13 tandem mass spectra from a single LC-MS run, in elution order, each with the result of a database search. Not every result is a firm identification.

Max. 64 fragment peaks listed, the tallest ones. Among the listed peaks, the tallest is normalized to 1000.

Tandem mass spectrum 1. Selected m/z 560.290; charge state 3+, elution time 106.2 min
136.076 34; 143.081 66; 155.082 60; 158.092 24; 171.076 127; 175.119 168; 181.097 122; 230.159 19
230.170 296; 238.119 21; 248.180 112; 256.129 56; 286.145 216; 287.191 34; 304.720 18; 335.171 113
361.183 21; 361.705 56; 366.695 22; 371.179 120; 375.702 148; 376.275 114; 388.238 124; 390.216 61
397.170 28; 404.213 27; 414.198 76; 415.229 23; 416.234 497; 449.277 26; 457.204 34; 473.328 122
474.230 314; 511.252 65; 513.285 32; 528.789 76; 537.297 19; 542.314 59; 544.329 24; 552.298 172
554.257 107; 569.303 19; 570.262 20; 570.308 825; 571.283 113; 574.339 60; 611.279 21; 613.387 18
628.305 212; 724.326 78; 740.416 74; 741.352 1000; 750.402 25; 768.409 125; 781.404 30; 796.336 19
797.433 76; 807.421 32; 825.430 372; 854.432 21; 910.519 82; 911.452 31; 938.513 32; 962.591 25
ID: [+229.1629]-GEPGPTGLP[+15.9949]GPP[+15.9949]GER 90%
Chemical formula: C69[13C]4H116N19[15N]O25
Theoretical neutral mass: 1677.8525 Da
Matched intensity: 81%
Peak labels: y7 = 741.35 | b4 = 570.31 | b2 = 416.23 | b7 = 825.43 | y4 = 474.23 | tag ion = 230.17 | y5 2+ = 286.15 | y6 = 628.31 | b4-H2O = 552.30 | y1 = 175.12 | P[+15.9949]G internal = 171.08 | b6 = 768.41 | a2 = 388.24 | y3 2+ = 181.10 | y7 2+ = 371.18 | y5 = 571.28 | y5-NH3 = 554.26 | a8 = 910.52 | y7-NH3 = 724.33 | a7 = 797.43 | a6 = 740.42 | P[+15.9949]G-CO internal = 143.08 | PG internal = 155.08 | a4 = 542.31 | GPT internal = 256.13 | b1 = 287.19 | y4-NH3 = 457.20 | b8 = 938.51 | b3 = 513.29 | b7-H2O = 807.42 | y9 = 911.45 | PP[+15.9949]GE internal = 397.17 | b6-H2O = 750.40 | y1-NH3 = 158.09 | y3 = 361.18 | y8 = 854.43 | GPT-H2O internal = 238.12 | y6-NH3 = 611.28

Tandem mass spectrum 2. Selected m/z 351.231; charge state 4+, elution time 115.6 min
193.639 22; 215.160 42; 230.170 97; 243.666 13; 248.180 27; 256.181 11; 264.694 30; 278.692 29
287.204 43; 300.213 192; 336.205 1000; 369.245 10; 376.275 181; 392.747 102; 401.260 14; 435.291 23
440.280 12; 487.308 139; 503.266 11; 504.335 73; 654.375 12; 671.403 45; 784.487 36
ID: [+229.1629]-RAVDLIQK[+229.1629] selected as M+1 99%
Chemical formula: C57[13C]8H115N15[15N]2O16
Theoretical neutral mass: 1399.8917 Da
Matched intensity: 81%
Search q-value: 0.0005
Peak labels: b4 2+ = 336.21 | y1 = 376.28 | y2-NH3 = 487.31 | b5 2+ = 392.75 | tag ion = 230.17 | y2 = 504.34 | b4 = 671.40 | b5 = 784.49 | b3 2+ = 278.69 | b1 2+ = 193.64 | b2-NH3 = 440.28 | b4-NH3 = 654.38

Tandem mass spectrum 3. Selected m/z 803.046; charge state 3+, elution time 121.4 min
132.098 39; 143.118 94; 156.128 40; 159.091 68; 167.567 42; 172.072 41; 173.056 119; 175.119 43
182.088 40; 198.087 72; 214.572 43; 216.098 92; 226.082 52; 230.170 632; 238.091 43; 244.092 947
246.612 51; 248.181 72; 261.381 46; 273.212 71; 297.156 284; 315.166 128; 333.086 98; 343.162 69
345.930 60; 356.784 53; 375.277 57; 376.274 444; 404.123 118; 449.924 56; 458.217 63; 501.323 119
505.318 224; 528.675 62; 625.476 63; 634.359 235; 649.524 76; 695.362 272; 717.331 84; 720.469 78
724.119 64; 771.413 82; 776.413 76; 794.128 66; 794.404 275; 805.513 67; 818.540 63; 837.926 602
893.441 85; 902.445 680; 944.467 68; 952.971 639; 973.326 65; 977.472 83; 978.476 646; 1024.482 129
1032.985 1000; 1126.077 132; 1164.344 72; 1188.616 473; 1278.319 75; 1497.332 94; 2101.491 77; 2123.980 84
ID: GDAVC[+57.0215]TESGWRPLPSC[+57.0215]EEK[+229.1629] 99%
Chemical formula: C98[13C]4H160N27[15N]O35S2
Theoretical neutral mass: 2406.1147 Da
Matched intensity: 66%
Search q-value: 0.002
Peak labels: y15 2+ = 1032.99 | b3 = 244.09 | y13 2+ = 902.45 | y6 = 978.48 | y14 2+ = 952.97 | tag ion = 230.17 | y12 2+ = 837.93 | y8 = 1188.62 | y1 = 376.27 | y3 = 634.36 | y2 = 505.32 | y15-NH3 2+ = 1024.48 | a4 = 315.17 | b2 = 173.06 | a3 = 216.10 | y13-H2O 2+ = 893.44 | b4 = 343.16 | Imm-W = 159.09 | b3-H2O = 226.08

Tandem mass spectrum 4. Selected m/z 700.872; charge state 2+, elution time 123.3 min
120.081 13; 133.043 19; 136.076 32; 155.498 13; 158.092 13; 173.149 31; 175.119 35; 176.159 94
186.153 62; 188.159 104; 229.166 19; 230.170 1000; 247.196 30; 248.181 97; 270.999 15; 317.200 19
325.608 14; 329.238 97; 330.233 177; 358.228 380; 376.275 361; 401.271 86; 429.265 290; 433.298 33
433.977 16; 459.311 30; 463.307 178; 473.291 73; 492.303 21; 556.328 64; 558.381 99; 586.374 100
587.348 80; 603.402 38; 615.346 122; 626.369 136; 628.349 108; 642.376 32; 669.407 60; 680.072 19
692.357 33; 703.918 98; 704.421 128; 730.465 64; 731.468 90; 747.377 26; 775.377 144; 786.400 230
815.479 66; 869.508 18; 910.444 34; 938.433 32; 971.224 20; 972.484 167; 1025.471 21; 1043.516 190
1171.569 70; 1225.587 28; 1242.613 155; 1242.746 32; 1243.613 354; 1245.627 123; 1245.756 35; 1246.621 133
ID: [+229.1629]-QAWC[+57.0215]YSK[+229.1629] 99%
Chemical formula: C58[13C]8H99N13[15N]2O16S
Theoretical neutral mass: 1399.7324 Da
Matched intensity: 58%
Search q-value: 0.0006
Peak labels: tag ion = 230.17 | b1 = 358.23 | y1 = 376.28 | b2 = 429.27 | y4 = 786.40 | y6 = 1043.52 | y2 = 463.31 | a1 = 330.23 | y5 = 972.48 | b4 = 775.38 | y3 = 626.37 | b3 = 615.35 | a2 = 401.27 | a3 = 587.35 | a5 = 910.44 | precursor-NH3 2+ = 692.36 | b5 = 938.43 | Imm-Y = 136.08 | a4 = 747.38 | b6 = 1025.47 | Imm-C(cam) = 133.04

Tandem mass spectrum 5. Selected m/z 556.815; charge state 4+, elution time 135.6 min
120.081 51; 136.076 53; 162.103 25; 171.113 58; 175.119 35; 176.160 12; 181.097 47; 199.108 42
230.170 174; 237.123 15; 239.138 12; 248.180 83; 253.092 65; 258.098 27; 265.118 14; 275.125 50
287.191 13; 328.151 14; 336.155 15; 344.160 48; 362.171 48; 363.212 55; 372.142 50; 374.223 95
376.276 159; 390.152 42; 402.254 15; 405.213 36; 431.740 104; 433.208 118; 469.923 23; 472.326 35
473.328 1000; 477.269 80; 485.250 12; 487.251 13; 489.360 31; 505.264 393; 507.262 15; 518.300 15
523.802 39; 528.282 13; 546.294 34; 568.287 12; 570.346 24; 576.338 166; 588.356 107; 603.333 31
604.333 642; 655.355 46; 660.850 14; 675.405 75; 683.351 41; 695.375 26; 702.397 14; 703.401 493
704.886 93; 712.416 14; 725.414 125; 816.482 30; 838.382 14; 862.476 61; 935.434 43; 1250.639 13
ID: [+229.1629]-GSMVVIPTYALHHDPK[+229.1629] selected as M+1 99%
Chemical formula: C96[13C]8H165N23[15N]2O26S
Theoretical neutral mass: 2222.2287 Da
Matched intensity: 86%
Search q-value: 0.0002
Peak labels: y2 = 473.33 | b4 = 604.33 | b5 = 703.40 | b3 = 505.26 | tag ion = 230.17 | a4 = 576.34 | y1 = 376.28 | y4 = 725.41 | PTYA internal = 433.21 | y3 = 588.36 | y5 2+ = 431.74 | b2 = 374.22 | a3 = 477.27 | a5 = 675.41 | HD internal = 253.09 | y5 = 862.48 | PT-CO internal = 171.11 | y4 2+ = 363.21 | Imm-Y = 136.08 | HH internal = 275.13 | PTY-H2O internal = 344.16 | PTY internal = 362.17 | PT-H2O internal = 181.10 | PT internal = 199.11 | HHD internal = 390.15 | PTYALH internal = 683.35 | y7 2+ = 523.80 | PTYAL internal = 546.29 | b6 = 816.48 | y10-H2O 2+ = 695.38 | y3-H2O = 570.35 | y10 3+ = 469.92 | TY-CO internal = 237.12 | TYA internal = 336.16 | TY internal = 265.12 | b3-H2O = 487.25 | b1 = 287.19 | YALH internal = 485.25

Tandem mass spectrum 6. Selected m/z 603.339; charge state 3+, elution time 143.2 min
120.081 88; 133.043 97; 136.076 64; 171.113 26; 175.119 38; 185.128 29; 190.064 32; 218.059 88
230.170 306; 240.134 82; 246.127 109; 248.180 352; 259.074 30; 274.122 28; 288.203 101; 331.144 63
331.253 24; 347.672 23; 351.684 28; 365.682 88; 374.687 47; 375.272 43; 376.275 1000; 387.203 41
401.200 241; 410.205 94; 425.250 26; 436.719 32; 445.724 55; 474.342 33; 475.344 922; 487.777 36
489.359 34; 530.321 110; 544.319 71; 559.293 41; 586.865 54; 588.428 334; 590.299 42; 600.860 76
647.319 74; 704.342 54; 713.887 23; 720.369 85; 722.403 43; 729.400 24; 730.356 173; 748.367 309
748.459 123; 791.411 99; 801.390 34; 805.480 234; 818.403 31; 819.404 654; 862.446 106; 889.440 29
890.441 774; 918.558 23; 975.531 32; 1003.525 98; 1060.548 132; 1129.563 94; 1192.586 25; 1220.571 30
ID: [+229.1629]-STS[+27.9949]GGTAALGC[+57.0215]LVK[+229.1629] 35%; else [+229.1629]-S[+27.9949]TSGGTAALGC[+57.0215]LVK[+229.1629] 30%; else [+229.1629]-ST[+27.9949]SGGTAALGC[+57.0215]LVK[+229.1629] 25%
Positional isomers that this scan does not fully resolve.
Peak labels, assuming the first: y1 = 376.28 | y2 = 475.34 | b8 = 890.44 | b7 = 819.40 | y3 = 588.43 | b6 = 748.37 | tag ion = 230.17 | y5 = 805.48 | b6-H2O = 730.36 | b10 = 1060.55 | y4 = 748.46 | C[+57.0215]L-CO internal = 246.13 | a8 = 862.45 | a7 = 791.41 | b9 = 1003.53 | Imm-C(cam) = 133.04 | GC[+57.0215] internal = 218.06 | a6 = 720.37 | b5 = 647.32 | LGC[+57.0215] internal = 331.14 | b4 = 590.30 | b7-H2O = 801.39 | GC[+57.0215]-CO internal = 190.06 | a9 = 975.53 | b11 = 1220.57 | AL internal = 185.13 | C[+57.0215]L internal = 274.12 | LG internal = 171.11 | a11 = 1192.59 | y6 = 918.56

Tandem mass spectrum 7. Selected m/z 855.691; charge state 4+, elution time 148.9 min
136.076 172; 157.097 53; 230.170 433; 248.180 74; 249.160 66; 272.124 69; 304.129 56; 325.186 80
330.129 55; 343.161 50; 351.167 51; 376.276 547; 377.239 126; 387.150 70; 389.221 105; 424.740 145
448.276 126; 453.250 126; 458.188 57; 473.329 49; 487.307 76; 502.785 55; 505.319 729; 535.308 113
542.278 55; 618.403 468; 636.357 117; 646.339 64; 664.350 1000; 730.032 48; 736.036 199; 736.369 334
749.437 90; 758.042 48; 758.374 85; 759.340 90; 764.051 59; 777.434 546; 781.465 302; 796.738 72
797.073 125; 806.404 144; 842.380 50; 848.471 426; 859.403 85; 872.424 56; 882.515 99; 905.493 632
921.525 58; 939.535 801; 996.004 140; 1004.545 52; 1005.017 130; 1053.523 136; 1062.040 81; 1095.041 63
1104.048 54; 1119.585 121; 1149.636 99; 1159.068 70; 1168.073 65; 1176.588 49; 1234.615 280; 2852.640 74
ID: [+229.1629]-FASEIAGVDDLGTTGRGNDM[+15.9949]QVGTYIEK[+229.1629] selected as M+1 90%
Chemical formula: C141[13C]8H238N36[15N]2O51S
Theoretical neutral mass: 3417.7128 Da
Matched intensity: 73%
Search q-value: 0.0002
Peak labels: b4 = 664.35 | y6 = 939.54 | y2 = 505.32 | b7 = 905.49 | y1 = 376.28 | b5 = 777.43 | y3 = 618.40 | tag ion = 230.17 | b6 = 848.47 | y4 = 781.47 | b10 = 1234.62 | Imm-Y = 136.08 | b18 2+ = 996.00 | b19 2+ = 1053.52 | b2 = 448.28 | b1 = 377.24 | b9 = 1119.59 | a4 = 636.36 | b3 = 535.31 | y5 = 882.52 | y8-NH3 = 1149.64 | a5 = 749.44 | y2-H2O = 487.31 | GVDD internal = 387.15 | GVD internal = 272.12 | b4-H2O = 646.34 | y6-H2O = 921.53 | VDD internal = 330.13 | GV internal = 157.10 | AGVD internal = 343.16

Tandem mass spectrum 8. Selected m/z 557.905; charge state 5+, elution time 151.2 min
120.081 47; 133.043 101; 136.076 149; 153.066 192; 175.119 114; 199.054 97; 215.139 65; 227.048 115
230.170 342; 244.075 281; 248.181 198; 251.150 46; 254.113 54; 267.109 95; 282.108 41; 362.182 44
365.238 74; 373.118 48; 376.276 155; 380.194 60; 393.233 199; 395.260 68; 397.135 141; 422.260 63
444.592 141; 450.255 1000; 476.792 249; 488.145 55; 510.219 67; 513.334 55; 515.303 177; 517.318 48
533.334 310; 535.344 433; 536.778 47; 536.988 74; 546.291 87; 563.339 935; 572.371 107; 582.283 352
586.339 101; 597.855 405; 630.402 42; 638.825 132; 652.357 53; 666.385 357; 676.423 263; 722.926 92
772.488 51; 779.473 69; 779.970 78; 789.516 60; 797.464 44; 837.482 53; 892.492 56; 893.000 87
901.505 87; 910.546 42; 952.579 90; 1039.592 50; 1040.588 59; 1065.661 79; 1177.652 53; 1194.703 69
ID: [+229.1629]-YGIIC[+57.0215]M[+15.9949]EDLIHEIYTVGK[+229.1629]R selected as M+1 99%
Chemical formula: C119[13C]8H204N28[15N]2O35S2
Theoretical neutral mass: 2783.4756 Da
Matched intensity: 68%
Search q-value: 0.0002
Peak labels: b2 = 450.26 | b3 = 563.34 | a3 = 535.34 | y8 2+ = 597.86 | y9 2+ = 666.39 | tag ion = 230.17 | y7 2+ = 533.33 | b4 = 676.42 | y6 2+ = 476.79 | b1 = 393.23 | Imm-Y = 136.08 | y9 3+ = 444.59 | y1 = 175.12 | y3-NH3 = 572.37 | Imm-C(cam) = 133.04 | HE internal = 267.11 | y10 2+ = 722.93 | y6 = 952.58 | y13-H2O 2+ M+1 = 893.00 | y13 2+ = 901.51 | y7 = 1065.66 | y11 2+ M+1 = 779.97 | a1 = 365.24 | y8 = 1194.70 | y11 2+ = 779.47 | y5 2+ = 395.26 | a2 = 422.26 | IHE internal = 380.19 | y5 = 789.52 | y13-H2O 2+ = 892.49 | y5-NH3 = 772.49 | IH internal = 251.15 | IHE-H2O internal = 362.18

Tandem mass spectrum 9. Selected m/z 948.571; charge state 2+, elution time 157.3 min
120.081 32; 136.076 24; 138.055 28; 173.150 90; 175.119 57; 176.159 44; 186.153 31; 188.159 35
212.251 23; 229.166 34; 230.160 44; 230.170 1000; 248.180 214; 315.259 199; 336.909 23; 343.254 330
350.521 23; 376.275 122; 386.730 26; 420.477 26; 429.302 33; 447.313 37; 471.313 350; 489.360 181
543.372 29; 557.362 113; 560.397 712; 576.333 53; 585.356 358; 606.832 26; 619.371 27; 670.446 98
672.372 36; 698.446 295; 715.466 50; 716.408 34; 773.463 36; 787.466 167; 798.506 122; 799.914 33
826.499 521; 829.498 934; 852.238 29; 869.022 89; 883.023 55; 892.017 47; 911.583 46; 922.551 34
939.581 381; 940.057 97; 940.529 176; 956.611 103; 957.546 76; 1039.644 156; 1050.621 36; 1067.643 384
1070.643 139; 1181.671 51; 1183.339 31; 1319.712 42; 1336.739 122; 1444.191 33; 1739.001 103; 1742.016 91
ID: [+229.1629]-LQNLQLQPGN[+0.9840]AK[+229.1629]L 99%
Chemical formula: C79[13C]8H148N20[15N]2O24
Theoretical neutral mass: 1895.1246 Da
Matched intensity: 78%
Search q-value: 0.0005
Peak labels: tag ion = 230.17 | y6 = 829.50 | y3 = 560.40 | b5 = 826.50 | b7 = 1067.64 | b6 = 939.58 | b3 = 585.36 | b2 = 471.31 | b1 = 343.25 | b4 = 698.45 | a1 = 315.26 | y2 = 489.36 | y7-NH3 = 940.53 | a7 = 1039.64 | y8 = 1070.64 | a5 = 798.51 | b10 = 1336.74 | a3 = 557.36 | a4 = 670.45 | precursor-NH3 2+ = 940.06 | b12 2+ = 883.02 | y9-NH3 = 1181.67 | a6 = 911.58 | b10-NH3 = 1319.71 | b7-NH3 = 1050.62 | b6-NH3 = 922.55 | AK[+229.1629] internal = 429.30 | y3-NH3 = 543.37

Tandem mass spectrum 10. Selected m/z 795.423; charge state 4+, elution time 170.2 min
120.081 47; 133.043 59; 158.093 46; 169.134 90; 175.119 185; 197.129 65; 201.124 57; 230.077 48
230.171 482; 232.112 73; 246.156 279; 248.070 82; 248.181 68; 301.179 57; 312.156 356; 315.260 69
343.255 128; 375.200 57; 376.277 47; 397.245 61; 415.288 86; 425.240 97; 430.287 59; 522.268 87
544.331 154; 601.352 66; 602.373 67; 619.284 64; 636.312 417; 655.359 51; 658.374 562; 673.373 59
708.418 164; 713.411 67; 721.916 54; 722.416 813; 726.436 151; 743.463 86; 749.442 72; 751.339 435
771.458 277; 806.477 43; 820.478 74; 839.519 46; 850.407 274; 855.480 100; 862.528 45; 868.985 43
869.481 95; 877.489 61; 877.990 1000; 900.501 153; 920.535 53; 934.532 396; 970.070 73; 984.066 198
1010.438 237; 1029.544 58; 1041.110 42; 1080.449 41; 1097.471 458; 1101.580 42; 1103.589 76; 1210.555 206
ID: [+229.1629]-ISNGGLEEGK[+229.1629]PVDLVLSC[+57.0215]VDNFEAR selected as M+2 99%
Chemical formula: C132[13C]8H228N34[15N]2O45S
Theoretical neutral mass: 3175.6589 Da
Matched intensity: 86%
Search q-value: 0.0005
Peak labels: b13 2+ = 877.99 | b10 2+ = 722.42 | b5 = 658.37 | tag ion = 230.17 | y9 = 1097.47 | y6 = 751.34 | y5 = 636.31 | b14 2+ = 934.53 | PVD internal = 312.16 | y2 = 246.16 | b6 = 771.46 | y7 = 850.41 | y8 = 1010.44 | y10 = 1210.56 | b15 2+ = 984.07 | y1 = 175.12 | b3 = 544.33 | b7 = 900.50 | b1 = 343.26 | PVDL internal = 425.24 | b13-NH3 2+ = 869.48 | PV-CO internal = 169.13 | y4 = 522.27 | GK[+229.1629] internal = 415.29 | a6 = 743.46 | SC[+57.0215] internal = 248.07 | b12 2+ = 820.48 | a1 = 315.26 | b10-H2O 2+ = 713.41 | b4 = 601.35 | PV internal = 197.13 | y5-NH3 = 619.28 | Imm-C(cam) = 133.04 | EEGK[+229.1629] internal = 673.37 | b2 = 430.29 | b8 = 1029.54 | LS internal = 201.12 | y3 = 375.20 | DN internal = 230.08 | Imm-F = 120.08 | y1-NH3 = 158.09 | b13-H2O 2+ = 868.99 | y9-NH3 = 1080.45

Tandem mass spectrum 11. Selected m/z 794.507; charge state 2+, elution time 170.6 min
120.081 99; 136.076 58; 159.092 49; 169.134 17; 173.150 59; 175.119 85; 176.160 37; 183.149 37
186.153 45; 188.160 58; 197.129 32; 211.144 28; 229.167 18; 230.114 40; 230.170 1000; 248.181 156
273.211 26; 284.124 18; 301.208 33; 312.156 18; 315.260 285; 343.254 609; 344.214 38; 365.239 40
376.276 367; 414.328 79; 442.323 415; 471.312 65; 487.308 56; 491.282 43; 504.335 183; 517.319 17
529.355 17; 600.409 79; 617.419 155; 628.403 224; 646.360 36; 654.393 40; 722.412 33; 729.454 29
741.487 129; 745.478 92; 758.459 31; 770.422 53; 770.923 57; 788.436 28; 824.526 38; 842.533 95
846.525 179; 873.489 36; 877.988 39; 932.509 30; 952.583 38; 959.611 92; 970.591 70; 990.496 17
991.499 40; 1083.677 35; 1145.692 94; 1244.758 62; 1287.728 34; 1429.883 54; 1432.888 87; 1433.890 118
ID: [+229.1629]-IERTLQIQK[+229.1629] selected as M+1 99%
Chemical formula: C65[13C]8H129N17[15N]2O19
Theoretical neutral mass: 1585.9921 Da
Matched intensity: 56%
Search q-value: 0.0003
Peak labels: tag ion = 230.17 | b1 = 343.25 | y1 = 376.28 | a1 = 315.26 | b3 = 628.40 | y2 = 504.34 | y3 = 617.42 | b5 = 842.53 | y6 = 959.61 | y4 = 745.48 | a3 = 600.41 | b6 = 970.59 | y8 = 1244.76 | y2-NH3 = 487.31 | b5-H2O = 824.53 | b6-H2O = 952.58 | b7 = 1083.68 | b4 = 729.45

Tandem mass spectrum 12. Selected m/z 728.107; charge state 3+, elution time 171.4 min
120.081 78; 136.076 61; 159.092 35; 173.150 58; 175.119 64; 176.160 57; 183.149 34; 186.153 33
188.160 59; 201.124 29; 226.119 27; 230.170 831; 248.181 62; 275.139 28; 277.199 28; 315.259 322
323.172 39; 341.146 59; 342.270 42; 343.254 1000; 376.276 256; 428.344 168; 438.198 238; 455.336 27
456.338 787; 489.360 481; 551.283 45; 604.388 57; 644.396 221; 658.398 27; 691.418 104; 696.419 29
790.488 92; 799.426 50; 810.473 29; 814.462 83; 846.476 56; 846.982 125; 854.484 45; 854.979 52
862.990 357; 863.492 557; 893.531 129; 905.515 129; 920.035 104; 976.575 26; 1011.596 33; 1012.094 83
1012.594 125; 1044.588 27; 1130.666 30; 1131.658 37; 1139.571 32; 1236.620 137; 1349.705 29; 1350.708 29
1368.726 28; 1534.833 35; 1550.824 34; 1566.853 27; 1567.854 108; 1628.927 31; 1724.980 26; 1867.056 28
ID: [+229.1629]-LIPPQDILRDVSDLK[+229.1629] selected as M+2 99%
Chemical formula: C93[13C]8H172N22[15N]2O28
Theoretical neutral mass: 2179.2982 Da
Matched intensity: 78%
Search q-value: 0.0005
Peak labels: b1 = 343.25 | tag ion = 230.17 | b2 = 456.34 | y13 2+ M+1 = 863.49 | y2 = 489.36 | y13 2+ = 862.99 | a1 = 315.26 | y1 = 376.28 | PPQD internal = 438.20 | y9 2+ = 644.40 | a2 = 428.34 | b6 = 893.53 | y6 = 905.52 | b13 2+ M+1 = 846.98 | y4 = 691.42 | y5 = 790.49 | y12 2+ = 814.46 | PQD internal = 341.15 | y3 = 604.39 | b13 2+ = 846.48 | y13-NH3 2+ M+1 = 854.98 | y13-NH3 2+ = 854.48 | PPQDI internal = 551.28 | PPQ internal = 323.17 | PQ internal = 226.12 | y7-NH3 = 1044.59 | y13 = 1724.98

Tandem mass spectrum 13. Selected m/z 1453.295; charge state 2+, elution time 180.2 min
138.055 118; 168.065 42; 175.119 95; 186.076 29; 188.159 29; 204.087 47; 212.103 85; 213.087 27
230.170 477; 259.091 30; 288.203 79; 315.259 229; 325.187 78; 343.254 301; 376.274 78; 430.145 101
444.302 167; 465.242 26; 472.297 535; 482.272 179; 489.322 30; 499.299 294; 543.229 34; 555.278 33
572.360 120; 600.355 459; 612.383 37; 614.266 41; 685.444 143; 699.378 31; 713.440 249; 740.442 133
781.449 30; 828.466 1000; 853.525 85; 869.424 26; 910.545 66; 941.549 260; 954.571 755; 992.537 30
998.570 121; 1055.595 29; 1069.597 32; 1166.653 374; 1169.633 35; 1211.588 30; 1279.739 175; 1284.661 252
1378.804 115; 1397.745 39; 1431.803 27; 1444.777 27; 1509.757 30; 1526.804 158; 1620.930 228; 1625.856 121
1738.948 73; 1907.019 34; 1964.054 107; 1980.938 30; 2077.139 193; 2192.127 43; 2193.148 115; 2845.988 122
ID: [+229.1629]-LEQLDLGGNDLEVLPDTLGALPNLR selected as M+1 99%
Chemical formula: C125[13C]4H215N32[15N]O42
Theoretical neutral mass: 2903.5807 Da
Matched intensity: 85%
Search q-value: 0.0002
Peak labels: b5 = 828.47 | y9 = 954.57 | b2 = 472.30 | tag ion = 230.17 | b3 = 600.36 | y11 = 1166.65 | b1 = 343.25 | y4 = 499.30 | b6 = 941.55 | b10 = 1284.66 | b4 = 713.44 | a1 = 315.26 | y15 = 1620.93 | y20 = 2077.14 | y4-NH3 = 482.27 | y12 = 1279.74 | a2 = 444.30 | a4 = 685.44 | y7 = 740.44 | b13 = 1625.86 | b7 = 998.57 | a3 = 572.36 | y13 = 1378.80 | y19 = 1964.05 | y1 = 175.12 | y8 = 853.53 | PN internal = 212.10 | y2 = 288.20 | LPN internal = 325.19 | b14 = 1738.95 | b11 = 1397.75 | y5 = 612.38 | b9 = 1169.63 | y18 = 1907.02 | PDTLGA internal = 555.28 | y10 = 1069.60 | b12-NH3 = 1509.76 | b8 = 1055.60 | PD internal = 213.09

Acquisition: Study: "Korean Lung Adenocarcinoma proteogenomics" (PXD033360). Sample from Homo sapiens. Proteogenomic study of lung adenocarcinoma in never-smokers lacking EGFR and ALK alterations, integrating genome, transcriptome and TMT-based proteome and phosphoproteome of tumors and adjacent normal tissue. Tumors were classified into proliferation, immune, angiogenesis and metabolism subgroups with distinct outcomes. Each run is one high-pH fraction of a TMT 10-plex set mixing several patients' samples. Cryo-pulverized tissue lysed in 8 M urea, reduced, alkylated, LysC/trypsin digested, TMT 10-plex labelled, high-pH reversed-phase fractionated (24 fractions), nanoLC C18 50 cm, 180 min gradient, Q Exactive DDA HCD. Experimental condition: material: lung tissue; clinical group: never-smoker lung adenocarcinoma without EGFR or ALK alteration; extract: tryptic peptides, high-pH reversed-phase fraction, global proteome; fraction: 14. The protease used was trypsin. Data were collected with HCD fragmentation on Q Exactive.